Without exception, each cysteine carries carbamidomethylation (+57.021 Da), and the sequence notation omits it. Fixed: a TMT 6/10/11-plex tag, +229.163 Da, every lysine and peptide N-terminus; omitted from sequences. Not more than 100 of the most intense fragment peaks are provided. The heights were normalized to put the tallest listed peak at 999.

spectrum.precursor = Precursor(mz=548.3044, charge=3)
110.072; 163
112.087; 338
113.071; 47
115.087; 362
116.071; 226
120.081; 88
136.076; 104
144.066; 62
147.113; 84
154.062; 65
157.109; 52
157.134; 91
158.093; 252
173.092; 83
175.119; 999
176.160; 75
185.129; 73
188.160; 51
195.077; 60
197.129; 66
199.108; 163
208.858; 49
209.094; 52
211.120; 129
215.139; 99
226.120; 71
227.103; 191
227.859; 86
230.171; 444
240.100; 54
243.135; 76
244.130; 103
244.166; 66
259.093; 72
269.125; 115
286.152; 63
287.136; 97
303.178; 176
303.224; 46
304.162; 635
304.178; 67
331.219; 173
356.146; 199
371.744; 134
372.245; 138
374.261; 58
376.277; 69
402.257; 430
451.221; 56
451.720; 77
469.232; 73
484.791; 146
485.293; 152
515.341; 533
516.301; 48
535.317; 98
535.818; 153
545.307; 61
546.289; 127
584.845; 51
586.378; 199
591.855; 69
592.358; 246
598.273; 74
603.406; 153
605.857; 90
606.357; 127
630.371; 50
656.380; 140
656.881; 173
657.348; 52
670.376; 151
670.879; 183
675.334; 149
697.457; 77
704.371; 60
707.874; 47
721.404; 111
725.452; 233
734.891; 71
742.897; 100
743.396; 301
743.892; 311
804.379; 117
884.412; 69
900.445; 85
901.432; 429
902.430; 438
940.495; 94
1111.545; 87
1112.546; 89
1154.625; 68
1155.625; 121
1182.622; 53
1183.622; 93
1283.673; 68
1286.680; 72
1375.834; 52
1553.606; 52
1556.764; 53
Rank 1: TALARPEELEQ[Deamidated]R (0.99)
Elemental formula: C67[13C]4H120N19[15N]O24 | Theoretical neutral mass: 1641.8889 Da | Explained intensity: 52% | Bond coverage: 11 of 11 | Protein: NADH dehydrogenase [ubiquinone] iron-sulfur protein 4, mitochondrial (ND-18, Q9VWI0) | Location: 42-53 | Measured neutral mass: 1641.891 Da | Order not shown by the fragments: none
Peak annotations: immonium R-NH3 112.09; y1-H2O 157.11; y1-NH3 158.09; y1 175.12; intact tag 230.17; y2-H2O 286.15; y2-NH3 287.14; a1 303.22; y2 304.16; b1 331.22; PEE internal 356.15; b5++ 371.74; a2 374.26; b2 402.26; y7++ 451.22; PEEL internal 469.23; b7++ 484.79; b7++ 13C 485.29; b3 515.34; y4 546.29; b4 586.38; PEELE internal 598.27; b9++ 605.86; b9++ 13C 606.36; b10++ 670.38; b10++ 13C 670.88; y5 675.33; b5-NH3 725.45; y6 804.38; y7-NH3 884.41; y7 901.43; y7 13C 902.43; y9-NH3 1111.55; y9-NH3 13C 1112.55

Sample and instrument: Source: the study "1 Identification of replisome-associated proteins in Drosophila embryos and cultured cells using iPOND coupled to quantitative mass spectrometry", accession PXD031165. organism=Drosophila melanogaster. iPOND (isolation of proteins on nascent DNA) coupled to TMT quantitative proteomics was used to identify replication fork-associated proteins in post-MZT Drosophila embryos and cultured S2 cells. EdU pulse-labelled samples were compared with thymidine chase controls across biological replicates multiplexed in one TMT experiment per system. Recorded for this sample: extract: iPOND streptavidin pull-down of EdU-labelled nascent chromatin; multiplexed conditions: EdU pulse and thymidine chase replicates. The proteins had been digested by trypsin. Fragment ions were generated by HCD.